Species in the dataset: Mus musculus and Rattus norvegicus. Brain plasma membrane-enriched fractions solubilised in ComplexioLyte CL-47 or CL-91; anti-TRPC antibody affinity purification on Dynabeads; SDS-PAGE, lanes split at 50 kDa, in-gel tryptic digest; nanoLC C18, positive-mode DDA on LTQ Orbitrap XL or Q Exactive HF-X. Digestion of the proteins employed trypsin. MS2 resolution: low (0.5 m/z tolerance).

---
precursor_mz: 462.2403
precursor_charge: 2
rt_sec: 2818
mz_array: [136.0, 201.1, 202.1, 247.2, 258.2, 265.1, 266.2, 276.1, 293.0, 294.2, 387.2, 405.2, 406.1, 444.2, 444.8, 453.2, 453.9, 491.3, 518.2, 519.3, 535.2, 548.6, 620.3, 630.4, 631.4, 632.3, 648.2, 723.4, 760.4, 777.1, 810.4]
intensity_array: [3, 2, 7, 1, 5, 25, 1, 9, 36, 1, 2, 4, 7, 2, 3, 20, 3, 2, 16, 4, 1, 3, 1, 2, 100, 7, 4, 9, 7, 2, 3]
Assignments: 276.1 -> y2 +EK; 405.2 -> y3 +E; 518.2 -> y4 +L; 631.4 -> y5 +L; 760.4 -> y6 +E; 293.0 -> b2 +YE; 406.1 -> b3 +L; 519.3 -> b4 +L; 648.2 -> b5 +E; 258.2 -> y2-H2O; 387.2 -> y3-H2O; 265.1 -> a2; 453.2 -> prec-H2O++; 632.3 -> y5 isotope
Rank 1: YELLEEK, probability 0.99
Modified residues: none; Chemical formula: C42H66N8O15; Precursor mass error: +1.4 ppm; Bond coverage: 5 of 6; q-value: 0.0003; Precursor neutral mass: 922.466 Da; Order not shown by the fragments: E6-K7